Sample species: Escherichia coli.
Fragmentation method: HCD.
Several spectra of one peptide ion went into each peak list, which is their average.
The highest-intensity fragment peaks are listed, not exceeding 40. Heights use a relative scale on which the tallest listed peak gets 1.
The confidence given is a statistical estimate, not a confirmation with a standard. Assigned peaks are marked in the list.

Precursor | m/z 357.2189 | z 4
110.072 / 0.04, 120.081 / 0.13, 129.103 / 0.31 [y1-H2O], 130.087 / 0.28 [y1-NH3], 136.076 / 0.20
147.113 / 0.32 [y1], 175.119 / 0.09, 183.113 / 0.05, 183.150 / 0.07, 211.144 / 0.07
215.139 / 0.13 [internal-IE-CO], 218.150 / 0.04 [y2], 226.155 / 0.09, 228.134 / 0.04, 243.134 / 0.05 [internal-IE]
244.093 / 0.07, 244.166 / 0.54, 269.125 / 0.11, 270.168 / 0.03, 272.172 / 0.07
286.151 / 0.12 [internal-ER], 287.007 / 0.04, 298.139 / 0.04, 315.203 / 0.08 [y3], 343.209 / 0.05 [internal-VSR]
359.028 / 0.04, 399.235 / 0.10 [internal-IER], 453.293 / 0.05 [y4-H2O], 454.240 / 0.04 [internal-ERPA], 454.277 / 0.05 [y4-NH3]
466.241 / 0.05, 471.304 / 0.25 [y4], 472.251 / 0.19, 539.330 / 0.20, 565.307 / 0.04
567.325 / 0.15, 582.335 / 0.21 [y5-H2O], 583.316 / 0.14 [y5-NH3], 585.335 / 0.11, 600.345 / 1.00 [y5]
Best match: ASVSRIVIERPAK - 0.90
Mods: none | Calculated mass: 1424.8463 Da | Matched intensity: 56% | Bonds covered: 5 of 12 | Organism: Escherichia coli